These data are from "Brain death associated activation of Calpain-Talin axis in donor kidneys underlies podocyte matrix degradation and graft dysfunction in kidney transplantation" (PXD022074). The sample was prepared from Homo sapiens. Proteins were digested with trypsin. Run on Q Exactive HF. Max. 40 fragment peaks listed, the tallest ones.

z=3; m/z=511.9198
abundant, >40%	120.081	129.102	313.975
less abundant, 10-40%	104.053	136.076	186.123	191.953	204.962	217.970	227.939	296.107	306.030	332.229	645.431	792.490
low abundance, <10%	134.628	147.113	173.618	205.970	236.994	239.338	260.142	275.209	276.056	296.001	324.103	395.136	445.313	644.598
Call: C[Carbamidomethyl]YADTMFSLLGKK, near certain
Formula: C68H108N16O20S2 | Monoisotopic mass: 1532.7367 Da | Matched intensity: 62% | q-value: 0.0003 | From protein: Thiopurine S-methyltransferase (TPMT, P51580) | Protein positions: 165-177 | Species: Homo sapiens | Precursor neutral mass: 1532.738 Da
Peak labels: F immonium (120.08); y1-H2O (129.10); a2 (296.11); y6 (645.43); y7 (792.49); M immonium (104.05); y3 (332.23); int(GK) (186.12); Y immonium (136.08); y4 (445.31); b3 (395.14); y1 (147.11); b2 (324.10); y2 (275.21)